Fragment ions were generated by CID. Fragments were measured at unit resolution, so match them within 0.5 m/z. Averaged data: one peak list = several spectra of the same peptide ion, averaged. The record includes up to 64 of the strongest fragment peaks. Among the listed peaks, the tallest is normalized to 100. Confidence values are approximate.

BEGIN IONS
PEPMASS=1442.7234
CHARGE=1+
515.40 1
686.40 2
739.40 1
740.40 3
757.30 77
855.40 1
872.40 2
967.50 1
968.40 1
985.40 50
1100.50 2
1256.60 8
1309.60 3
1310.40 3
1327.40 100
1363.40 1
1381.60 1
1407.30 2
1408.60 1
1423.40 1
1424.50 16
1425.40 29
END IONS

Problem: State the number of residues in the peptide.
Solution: Number of residues: 15.

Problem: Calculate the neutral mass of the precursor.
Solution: 1441.716 Da, found by subtracting 1.00728 from the m/z and multiplying the difference by 1.

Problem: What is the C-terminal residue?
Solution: Arginine, written R.

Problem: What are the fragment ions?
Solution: 1327.40 (y14), 757.30 (y8 or b8), 985.40 (y10), 1425.40 (prec-NH3), 1424.50 (prec-H2O), 1256.60 (y13), 872.40 (y9), 1100.50 (y11)

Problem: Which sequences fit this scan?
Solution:
1. DAGVDIDAGNALVGR: 99%

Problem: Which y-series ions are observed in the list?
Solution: y9, y10, y11, y13 and y14.